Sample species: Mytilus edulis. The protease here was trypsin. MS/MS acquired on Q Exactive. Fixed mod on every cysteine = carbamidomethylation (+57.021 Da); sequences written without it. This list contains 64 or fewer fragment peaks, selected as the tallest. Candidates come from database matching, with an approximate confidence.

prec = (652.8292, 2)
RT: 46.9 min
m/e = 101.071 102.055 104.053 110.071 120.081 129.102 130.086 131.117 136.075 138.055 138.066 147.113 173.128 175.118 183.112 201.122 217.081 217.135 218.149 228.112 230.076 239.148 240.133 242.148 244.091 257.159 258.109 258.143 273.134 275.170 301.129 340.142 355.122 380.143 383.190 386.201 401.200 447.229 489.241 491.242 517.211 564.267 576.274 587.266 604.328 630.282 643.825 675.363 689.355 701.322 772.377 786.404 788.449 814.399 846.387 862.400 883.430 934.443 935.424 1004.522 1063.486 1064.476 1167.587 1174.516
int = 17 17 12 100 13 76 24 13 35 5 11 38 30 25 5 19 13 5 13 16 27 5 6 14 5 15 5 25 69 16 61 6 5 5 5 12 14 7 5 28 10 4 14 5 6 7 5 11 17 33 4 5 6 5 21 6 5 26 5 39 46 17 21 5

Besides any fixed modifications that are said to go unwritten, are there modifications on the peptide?
No, nothing to report.

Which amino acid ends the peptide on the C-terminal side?
Lysine, K.

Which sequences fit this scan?
1) HYTDLAISEQK 99%

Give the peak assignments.
147.113: y1
275.170: y2
491.242: y4
604.328: y5
675.363: y6
788.449: y7
1004.522: y9
1167.587: y10
301.129: b2
630.282: b5
701.322: b6
814.399: b7
129.102: y1-H2O
130.086: y1-NH3
257.159: y2-H2O
258.143: y2-NH3
386.201: y3-H2O
883.430: b8-H2O
273.134: a2
643.825: p-H2O 2+
173.128: int. IS-CO
183.112: int. IS-H2O
201.122: int. IS
217.081: int. TD
258.109: int. EQ
380.143: int. YTD
401.200: int. TDLA
101.071: Q immonium
102.055: E immonium
110.071: H immonium
136.075: Y immonium

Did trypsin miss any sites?
Missed sites: 0.

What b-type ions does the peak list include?
b2, b5, b6 and b7.

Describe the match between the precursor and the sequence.
Calculated m/z: 652.8277; error: +2.3 ppm.